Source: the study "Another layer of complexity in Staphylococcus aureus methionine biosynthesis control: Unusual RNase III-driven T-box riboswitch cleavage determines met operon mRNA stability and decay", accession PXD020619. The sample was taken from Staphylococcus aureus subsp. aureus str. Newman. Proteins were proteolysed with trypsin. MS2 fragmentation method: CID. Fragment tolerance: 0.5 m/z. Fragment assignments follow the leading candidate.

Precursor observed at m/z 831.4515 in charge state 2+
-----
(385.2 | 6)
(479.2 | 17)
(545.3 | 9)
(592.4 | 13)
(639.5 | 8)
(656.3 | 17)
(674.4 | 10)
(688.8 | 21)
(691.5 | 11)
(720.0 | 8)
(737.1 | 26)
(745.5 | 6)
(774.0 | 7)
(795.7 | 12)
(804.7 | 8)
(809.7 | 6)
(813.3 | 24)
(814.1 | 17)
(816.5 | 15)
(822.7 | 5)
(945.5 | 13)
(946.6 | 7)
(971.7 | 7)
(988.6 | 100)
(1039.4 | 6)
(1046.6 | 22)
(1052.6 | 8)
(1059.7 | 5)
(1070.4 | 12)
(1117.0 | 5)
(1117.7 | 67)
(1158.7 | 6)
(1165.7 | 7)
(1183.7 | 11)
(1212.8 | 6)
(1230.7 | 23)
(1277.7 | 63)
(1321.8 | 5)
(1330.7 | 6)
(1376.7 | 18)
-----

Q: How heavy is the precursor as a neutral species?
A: That works out to 1660.888 Da: (m/z − 1.00728) × 2.

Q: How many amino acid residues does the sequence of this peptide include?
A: 15 residues.

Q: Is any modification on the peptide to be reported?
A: Yes: carbamidomethylation on C5.

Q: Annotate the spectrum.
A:
| m/z | ion |
|---|---|
| 479.2 | y(4)+ |
| 592.4 | y(5)+ |
| 691.5 | y(6)+ |
| 804.7 | y(7)+ |
| 988.6 | y(9)+ |
| 1117.7 | y(10)+ |
| 1277.7 | y(11)+ |
| 639.5 | y(11)++ |
| 1376.7 | y(12)+ |
| 688.8 | y(12)++ |
| 745.5 | y(13)++ |
| 385.2 | b(4)+ |
| 545.3 | b(5)+ |
| 674.4 | b(6)+ |
| 1183.7 | b(11)+ |
| 1330.7 | b(12)+ |
| 656.3 | b(6)-H2O+ |
| 1052.6 | b(10)-H2O+ |
| 1165.7 | b(11)-H2O+ |
| 822.7 | prec-H2O++ |

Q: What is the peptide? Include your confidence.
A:
1. ATIVC[Carbamidomethyl]EPSLVIFANK (very high, 99%)

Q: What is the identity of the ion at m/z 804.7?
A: m/z 804.7 represents y(7)+, namely the last 7 residues (LVIFANK), charge 1+.

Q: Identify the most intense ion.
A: The ion at m/z 988.6 is y(9)+, corresponding to the last 9 residues (PSLVIFANK), charge 1+.